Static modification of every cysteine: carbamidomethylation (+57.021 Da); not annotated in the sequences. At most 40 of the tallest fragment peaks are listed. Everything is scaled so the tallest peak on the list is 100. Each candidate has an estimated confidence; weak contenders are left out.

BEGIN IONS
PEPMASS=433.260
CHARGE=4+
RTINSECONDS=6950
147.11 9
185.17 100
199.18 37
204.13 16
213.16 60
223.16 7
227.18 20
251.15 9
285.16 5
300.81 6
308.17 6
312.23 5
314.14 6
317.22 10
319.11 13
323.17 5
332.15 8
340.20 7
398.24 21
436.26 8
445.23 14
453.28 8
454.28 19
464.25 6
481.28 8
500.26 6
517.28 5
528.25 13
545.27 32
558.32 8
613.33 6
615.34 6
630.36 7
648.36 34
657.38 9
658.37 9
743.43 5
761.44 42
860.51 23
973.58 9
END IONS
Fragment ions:
y1 +K	147.11
y2 +G	204.13
y3 +L	317.22
y4 +H	454.28
y6 +GH	648.36
y7 +L	761.44
y8 +V	860.51
b2 +LL	227.18
b4 +GN	398.24
b5 +M(+15.99)	545.27
b5-CH4SO	481.28
b5-NH3	528.25
b12-NH3(2+)	630.36
a2	199.18
a5	517.28
internal-IV-CO	185.17
internal-IV	213.16
internal-HL-CO	223.16
internal-HL	251.15
internal-LGN	285.16
internal-LGH	308.17
internal-VIV	312.23
internal-GNM(+15.99)	319.11
internal-GHH	332.15
internal-LGHH	445.23
Call: LLGNM(+15.99)IVIVLGHHLGK
Reliability: firm
Mods: oxidation on M5
Monoisotopic mass: 1729.0073 Da
Intensity explained: 83%
Stretches of unproven order: G3-N4, I6-I8, G11-H12

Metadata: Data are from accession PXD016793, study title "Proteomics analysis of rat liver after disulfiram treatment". The sample was prepared from Rattus norvegicus. Experimental condition: strain: Sprague-Dawley; material: liver; treatment: disulfiram; dose: 100 mg/kg body weight; medium: standard diet; time: 12 weeks. The peptides result from digestion with trypsin. Fragment spectra were generated by HCD and measured on Q Exactive.